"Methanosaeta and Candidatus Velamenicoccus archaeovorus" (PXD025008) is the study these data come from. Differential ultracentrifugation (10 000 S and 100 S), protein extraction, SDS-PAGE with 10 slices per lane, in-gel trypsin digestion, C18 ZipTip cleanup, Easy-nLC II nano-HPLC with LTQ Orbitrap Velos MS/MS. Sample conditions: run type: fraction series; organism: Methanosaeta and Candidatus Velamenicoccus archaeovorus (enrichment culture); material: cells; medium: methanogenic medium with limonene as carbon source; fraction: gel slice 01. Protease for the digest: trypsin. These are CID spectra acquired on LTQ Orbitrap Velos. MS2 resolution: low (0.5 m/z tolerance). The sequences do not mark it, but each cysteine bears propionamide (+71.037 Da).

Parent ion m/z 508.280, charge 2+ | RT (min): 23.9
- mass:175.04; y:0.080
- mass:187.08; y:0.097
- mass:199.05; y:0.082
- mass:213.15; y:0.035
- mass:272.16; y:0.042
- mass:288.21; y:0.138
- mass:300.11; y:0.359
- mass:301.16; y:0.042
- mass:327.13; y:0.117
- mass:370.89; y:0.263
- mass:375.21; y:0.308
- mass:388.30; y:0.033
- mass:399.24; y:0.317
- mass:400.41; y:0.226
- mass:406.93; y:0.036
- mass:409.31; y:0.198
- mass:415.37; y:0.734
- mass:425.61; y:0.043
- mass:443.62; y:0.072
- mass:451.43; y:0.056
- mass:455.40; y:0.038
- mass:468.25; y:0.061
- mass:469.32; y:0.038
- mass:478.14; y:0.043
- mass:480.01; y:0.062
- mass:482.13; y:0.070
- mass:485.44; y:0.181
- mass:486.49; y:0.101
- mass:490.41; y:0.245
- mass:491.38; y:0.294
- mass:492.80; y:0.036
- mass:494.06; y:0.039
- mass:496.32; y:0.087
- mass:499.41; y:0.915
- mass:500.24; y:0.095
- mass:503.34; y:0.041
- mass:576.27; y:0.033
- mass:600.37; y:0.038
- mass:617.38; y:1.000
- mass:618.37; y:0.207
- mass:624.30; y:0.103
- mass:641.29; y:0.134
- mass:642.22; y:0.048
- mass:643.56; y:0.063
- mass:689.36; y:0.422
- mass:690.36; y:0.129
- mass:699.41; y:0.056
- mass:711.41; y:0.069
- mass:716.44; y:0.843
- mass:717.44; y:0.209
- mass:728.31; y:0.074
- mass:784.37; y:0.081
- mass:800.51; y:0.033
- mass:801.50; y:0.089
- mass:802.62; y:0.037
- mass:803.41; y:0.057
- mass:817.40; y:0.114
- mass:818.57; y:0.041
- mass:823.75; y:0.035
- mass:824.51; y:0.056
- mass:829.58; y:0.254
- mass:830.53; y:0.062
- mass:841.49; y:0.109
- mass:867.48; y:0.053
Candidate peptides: {"GEIVNQSLR": "secure"}
PTMs: none
Bonds covered: 7 of 8
Annotated peaks:
175.04	y1
288.21	y2
375.21	y3
503.34	y4
617.38	y5
716.44	y6
829.58	y7
415.37	y7^2+
187.08	b2
300.11	b3
399.24	b4
641.29	b6
728.31	b7
841.49	b8
600.37	y5-17
699.41	y6-17
496.32	b5-17
624.30	b6-17
711.41	b7-17
824.51	b8-17
272.16	a3
499.41	precursor-18^2+
618.37	y5 isotope
642.22	b6 isotope
717.44	y6 isotope
830.53	y7 isotope